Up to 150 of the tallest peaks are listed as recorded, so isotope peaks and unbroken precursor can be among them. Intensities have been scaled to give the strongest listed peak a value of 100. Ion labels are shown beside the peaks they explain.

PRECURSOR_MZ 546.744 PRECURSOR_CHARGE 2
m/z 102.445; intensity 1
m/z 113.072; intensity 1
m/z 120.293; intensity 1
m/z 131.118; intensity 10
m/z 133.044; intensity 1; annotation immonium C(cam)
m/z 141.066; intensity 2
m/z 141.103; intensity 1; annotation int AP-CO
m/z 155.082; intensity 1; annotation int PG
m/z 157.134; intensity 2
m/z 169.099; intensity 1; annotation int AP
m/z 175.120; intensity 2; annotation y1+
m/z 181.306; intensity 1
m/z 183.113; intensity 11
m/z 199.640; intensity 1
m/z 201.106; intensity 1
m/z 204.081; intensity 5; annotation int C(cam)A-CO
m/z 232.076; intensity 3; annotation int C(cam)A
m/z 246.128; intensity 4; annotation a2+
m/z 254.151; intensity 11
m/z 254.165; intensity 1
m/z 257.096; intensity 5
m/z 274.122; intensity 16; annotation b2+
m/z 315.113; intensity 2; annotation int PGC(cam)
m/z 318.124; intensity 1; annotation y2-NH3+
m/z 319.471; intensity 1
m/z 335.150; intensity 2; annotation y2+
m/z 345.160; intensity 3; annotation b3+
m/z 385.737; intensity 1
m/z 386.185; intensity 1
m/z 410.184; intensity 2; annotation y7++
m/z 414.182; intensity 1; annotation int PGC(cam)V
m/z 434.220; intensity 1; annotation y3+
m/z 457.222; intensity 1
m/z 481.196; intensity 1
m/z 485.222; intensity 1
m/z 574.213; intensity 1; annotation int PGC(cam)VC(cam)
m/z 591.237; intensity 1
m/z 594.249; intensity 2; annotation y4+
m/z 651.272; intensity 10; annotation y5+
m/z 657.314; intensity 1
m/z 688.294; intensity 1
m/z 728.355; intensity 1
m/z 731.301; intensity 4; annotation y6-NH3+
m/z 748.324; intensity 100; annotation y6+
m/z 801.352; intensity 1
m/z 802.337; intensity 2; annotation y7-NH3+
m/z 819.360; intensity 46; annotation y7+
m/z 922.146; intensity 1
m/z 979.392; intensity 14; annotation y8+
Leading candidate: IC(cam)APGC(cam)VC(cam)R
P(correct): 99%
Explained intensity: 81%; Bond coverage: 8 of 8; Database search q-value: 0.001; Protein's organism: Apis mellifera; Observed mass: 1091.473 Da

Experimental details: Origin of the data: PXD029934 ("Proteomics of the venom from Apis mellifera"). Taxonomy: Apis mellifera. Sample conditions: material: crude venom. The proteins were cleaved with trypsin. Acquisition was done on Q Exactive HF-X.